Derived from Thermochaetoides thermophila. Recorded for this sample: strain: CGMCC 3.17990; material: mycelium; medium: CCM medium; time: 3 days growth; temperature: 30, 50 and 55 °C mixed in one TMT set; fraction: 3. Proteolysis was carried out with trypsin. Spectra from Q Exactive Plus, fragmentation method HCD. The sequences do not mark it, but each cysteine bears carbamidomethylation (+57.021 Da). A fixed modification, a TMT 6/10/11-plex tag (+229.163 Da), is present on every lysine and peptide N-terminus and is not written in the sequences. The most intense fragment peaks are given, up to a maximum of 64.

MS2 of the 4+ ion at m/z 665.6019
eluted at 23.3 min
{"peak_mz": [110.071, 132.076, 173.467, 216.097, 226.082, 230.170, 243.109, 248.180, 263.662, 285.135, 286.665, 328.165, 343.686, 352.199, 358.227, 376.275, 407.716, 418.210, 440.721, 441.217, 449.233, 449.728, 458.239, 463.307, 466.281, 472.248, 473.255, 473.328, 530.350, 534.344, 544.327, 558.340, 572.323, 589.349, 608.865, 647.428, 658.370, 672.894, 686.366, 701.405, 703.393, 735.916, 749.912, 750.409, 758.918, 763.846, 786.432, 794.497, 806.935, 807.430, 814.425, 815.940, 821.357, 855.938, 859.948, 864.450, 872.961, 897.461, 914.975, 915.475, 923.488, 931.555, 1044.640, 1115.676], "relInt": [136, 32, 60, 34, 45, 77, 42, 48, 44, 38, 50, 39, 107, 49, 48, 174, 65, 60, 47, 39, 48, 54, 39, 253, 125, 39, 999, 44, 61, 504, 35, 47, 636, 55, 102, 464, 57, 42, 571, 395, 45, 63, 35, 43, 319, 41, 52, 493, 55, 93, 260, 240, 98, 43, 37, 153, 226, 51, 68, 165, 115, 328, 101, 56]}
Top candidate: GADVNQTNNN[+0.9840]GQTALHFIASK
Confidence: 98%
Chemical formula: C108[13C]8H185N31[15N]2O38; Monoisotopic mass: 2658.3767 Da; Explained intensity: 85%; Cleavages seen: 19 of 20; Protein match: Putative proteasome regulatory protein (CTHT_0008900, G0S065); Protein positions: 99-119; Organism: Chaetomium thermophilum; Residues whose order the peaks leave open: G1-A2
What each peak is: 473.255 [b3], 572.323 [b4], 686.366 [b5], 534.344 [y3], 794.497 [y5], 647.428 [y4], 701.405 [y11 2+], 931.555 [y6], 758.918 [y12 2+], 814.425 [b6], 463.307 [y2], 815.940 [y13 2+], 872.961 [y14 2+], 376.275 [y1], 915.475 [b7], 864.450 [y14-NH3 2+], 110.071 [imm(H)], 466.281 [y6 2+], 923.488 [y15 2+], 608.865 [y9 2+], 1044.640 [y7], 807.430 [y13-NH3 2+], 230.170 [tag ion], 914.975 [y15-NH3 2+], 658.370 [a5], 1115.676 [y8], 806.935 [y13-H2O 2+], 786.432 [a6], 897.461 [b7-H2O], 358.227 [b2], 558.340 [y8 2+], 750.409 [y12-NH3 2+], 243.109 [int(NQ)], 672.894 [y10 2+], 285.135 [int(HF)], 544.327 [a4], 749.912 [y12-H2O 2+], 216.097 [int(TN)]